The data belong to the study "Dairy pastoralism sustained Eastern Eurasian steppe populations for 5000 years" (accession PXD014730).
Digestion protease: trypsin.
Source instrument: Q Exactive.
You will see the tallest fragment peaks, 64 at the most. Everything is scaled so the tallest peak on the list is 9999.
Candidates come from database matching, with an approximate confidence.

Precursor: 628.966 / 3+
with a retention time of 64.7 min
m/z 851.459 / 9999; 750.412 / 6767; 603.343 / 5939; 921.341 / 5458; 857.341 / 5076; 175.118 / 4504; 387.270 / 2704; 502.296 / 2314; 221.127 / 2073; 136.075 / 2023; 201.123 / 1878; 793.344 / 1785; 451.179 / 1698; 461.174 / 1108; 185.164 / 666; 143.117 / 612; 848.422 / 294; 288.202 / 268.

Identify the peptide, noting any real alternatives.
M(+15.99)RM(+15.99)PEEDITFTDLVR
Assignment confidence: 0.99
Close rivals: n/a

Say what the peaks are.
175.118 is y1, 387.270 is y3, 502.296 is y4, 603.343 is y5, 750.412 is y6, 851.459 is y7, 451.179 is b3, 921.341 is b7, 461.174 is b7++, 857.341 is b7-CH4SO

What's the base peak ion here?
Ion y7 is the peak at m/z 851.459: the last 7 residues (TFTDLVR), charge 1+.